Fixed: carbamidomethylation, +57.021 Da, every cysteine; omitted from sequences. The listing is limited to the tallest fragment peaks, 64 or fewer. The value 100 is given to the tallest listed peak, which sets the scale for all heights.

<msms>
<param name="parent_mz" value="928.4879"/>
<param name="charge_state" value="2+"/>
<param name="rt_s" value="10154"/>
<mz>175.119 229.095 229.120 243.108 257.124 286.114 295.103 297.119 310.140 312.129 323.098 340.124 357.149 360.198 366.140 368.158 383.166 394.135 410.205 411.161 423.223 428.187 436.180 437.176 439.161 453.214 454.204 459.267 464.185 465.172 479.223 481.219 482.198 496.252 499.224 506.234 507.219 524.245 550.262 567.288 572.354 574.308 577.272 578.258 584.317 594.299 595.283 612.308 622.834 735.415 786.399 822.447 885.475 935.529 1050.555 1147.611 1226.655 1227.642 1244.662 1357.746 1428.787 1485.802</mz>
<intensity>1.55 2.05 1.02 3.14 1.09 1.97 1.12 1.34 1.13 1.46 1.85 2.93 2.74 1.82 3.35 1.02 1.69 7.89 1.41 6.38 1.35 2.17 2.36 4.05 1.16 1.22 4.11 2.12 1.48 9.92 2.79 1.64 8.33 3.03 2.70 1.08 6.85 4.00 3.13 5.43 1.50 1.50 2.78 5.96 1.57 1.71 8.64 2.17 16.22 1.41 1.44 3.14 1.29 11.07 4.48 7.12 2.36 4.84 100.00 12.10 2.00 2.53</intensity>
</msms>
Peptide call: AANNGALPPDLSYIVNAR
Est. probability: 99%
Precursor mass error: +1.3 ppm | Bond coverage: 14 of 17 | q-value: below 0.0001 | Species: Danio rerio | Measured neutral mass: 1854.961 Da | Residues whose order the peaks leave open: A1-N3, N16-A17
Assigned peaks:
ion	m/z
y1+	175.119
internal NGA	243.108
b3+	257.124
internal NNG	286.114
internal PPD	310.140
internal ANNG	357.149
y3+	360.198
b5-NH3+	411.161
internal LPPD	423.223
b5+	428.187
y4+	459.267
b6-H2O+	481.219
b6-NH3+	482.198
b6+	499.224
y5+	572.354
y10++	574.308
a7+	584.317
b7-H2O+	594.299
b7-NH3+	595.283
b7+	612.308
y11++	622.834
y6+	735.415
y7+	822.447
y8+	935.529
y9+	1050.555
y10+	1147.611
y11-H2O+	1226.655
y11-NH3+	1227.642
y11+	1244.662
y12+	1357.746
y13+	1428.787
y14+	1485.802

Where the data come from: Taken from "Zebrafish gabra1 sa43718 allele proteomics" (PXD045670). The sample comes from Danio rerio. Sample conditions: material: whole brain homogenate. Proteolytic enzyme: trypsin. Instrument = Q Exactive.